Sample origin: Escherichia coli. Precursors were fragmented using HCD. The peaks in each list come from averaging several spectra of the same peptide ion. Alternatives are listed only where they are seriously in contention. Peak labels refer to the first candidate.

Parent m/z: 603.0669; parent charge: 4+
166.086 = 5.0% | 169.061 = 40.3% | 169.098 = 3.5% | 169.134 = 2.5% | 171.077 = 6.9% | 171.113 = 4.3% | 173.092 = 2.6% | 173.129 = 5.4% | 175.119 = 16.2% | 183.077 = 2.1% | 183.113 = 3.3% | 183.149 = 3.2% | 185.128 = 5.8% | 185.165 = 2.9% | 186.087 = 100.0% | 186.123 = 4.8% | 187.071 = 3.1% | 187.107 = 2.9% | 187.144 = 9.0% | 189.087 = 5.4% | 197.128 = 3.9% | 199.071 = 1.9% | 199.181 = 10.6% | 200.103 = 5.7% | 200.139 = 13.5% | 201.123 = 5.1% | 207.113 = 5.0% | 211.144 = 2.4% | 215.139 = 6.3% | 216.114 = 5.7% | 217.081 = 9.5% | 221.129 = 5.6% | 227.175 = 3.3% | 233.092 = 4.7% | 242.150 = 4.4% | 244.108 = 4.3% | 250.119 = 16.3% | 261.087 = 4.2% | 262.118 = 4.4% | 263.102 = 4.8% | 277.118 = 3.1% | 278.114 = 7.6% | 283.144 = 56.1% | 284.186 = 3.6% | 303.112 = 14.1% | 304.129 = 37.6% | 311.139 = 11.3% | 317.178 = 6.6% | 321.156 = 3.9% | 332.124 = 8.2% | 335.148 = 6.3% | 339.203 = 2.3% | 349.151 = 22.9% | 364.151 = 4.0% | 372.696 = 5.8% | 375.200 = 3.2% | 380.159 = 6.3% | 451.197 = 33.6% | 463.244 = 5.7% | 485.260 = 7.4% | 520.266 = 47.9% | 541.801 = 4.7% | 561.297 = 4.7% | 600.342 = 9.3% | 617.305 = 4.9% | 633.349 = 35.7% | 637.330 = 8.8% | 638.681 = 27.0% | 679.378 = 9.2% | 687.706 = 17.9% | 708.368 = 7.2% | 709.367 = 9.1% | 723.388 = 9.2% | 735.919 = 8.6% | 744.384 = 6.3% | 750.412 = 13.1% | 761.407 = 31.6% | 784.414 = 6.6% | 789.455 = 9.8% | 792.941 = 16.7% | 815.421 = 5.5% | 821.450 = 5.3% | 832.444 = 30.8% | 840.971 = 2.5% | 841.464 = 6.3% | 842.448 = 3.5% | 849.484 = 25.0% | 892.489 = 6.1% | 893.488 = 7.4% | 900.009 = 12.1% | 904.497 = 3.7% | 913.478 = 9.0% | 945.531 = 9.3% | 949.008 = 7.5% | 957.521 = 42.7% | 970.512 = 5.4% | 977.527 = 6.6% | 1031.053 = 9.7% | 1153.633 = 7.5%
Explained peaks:
175.12,y1
335.15,y2
463.24,y3
520.27,y4
633.35,y5
317.18,y5²⁺
761.41,y6
832.44,y7
945.53,y8
679.38,y11²⁺
735.92,y12²⁺
792.94,y13²⁺
849.48,y14²⁺
900.01,y15²⁺
600.34,y15³⁺
957.52,y16²⁺
638.68,y16³⁺
1031.05,y17²⁺
687.71,y17³⁺
186.09,b2
349.15,b3
744.38,y6-NH3
372.70,y6-NH3²⁺
815.42,y7-NH3
840.97,y14-NH3²⁺
949.01,y16-NH3²⁺
169.06,b2-NH3
332.12,b3-NH3
321.16,a3
171.11,int(LG)
185.13,int(LA)
186.12,int(GK)
187.14,int(TL-CO)
189.09,int(N[Deamidated]T-CO)
197.13,int(TL-H2O)
199.07,int(N[Deamidated]T-H2O)
200.10,int(AQ)
215.14,int(TL)
217.08,int(N[Deamidated]T)
242.15,int(QL)
250.12,int(NY-CO)
263.10,int(FN[Deamidated])
278.11,int(NY)
283.14,int(YF-CO)
311.14,int(YF)
364.15,int(FN[Deamidated]T)
Leading candidate: ANYFN[Deamidated]TLNLRQQLAQLGKC[Carbamidomethyl]R
How sure: 0.99
PTMs: deamidation on N5 and carbamidomethylation on C19; Calculated mass: 2408.2383 Da; Matched intensity: 67%; Residues the ladder does not order: A1-N2, R10-Q12